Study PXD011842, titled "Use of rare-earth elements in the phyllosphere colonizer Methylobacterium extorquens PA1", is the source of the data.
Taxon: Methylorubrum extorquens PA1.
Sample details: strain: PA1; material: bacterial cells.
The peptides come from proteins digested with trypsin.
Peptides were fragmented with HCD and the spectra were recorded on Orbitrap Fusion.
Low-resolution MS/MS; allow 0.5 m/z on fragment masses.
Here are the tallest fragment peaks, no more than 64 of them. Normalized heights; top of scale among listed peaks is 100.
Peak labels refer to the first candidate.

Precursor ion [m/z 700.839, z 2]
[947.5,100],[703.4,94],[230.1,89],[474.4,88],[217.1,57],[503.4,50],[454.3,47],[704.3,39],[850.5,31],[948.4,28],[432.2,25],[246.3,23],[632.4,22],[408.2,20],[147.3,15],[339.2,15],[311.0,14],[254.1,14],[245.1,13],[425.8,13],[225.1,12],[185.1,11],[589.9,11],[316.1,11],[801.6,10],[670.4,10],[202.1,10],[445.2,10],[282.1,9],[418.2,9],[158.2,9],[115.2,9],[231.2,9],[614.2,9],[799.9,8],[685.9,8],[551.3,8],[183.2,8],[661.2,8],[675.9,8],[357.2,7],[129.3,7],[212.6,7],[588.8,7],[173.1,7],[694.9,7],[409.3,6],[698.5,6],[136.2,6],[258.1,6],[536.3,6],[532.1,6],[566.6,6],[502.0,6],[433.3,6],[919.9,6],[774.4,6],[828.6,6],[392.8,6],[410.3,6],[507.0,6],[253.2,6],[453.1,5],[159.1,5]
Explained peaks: 147.3 y1; 225.1 b2; 246.3 y2; 254.1 a3; 282.1 b3; 339.2 b4; 425.8 y8++; 432.2 y4; 433.3 y4 iso1; 454.3 b5; 474.4 y9++; 503.4 y5; 551.3 b6; 588.8 y12++; 632.4 y6; 670.4 a7; 703.4 y7; 704.3 y7 iso1; 850.5 y8; 947.5 y9; 948.4 y9 iso1
Proposed peptide: [-17.0265]-QLGGDPFAEAGEVK (secure)
Elemental formula: C62H93N15O22
Backbone bonds with an ion: 11 of 13
Precursor neutral mass: 1399.663 Da
Stretches of unproven order: Q1-L2, G11-E12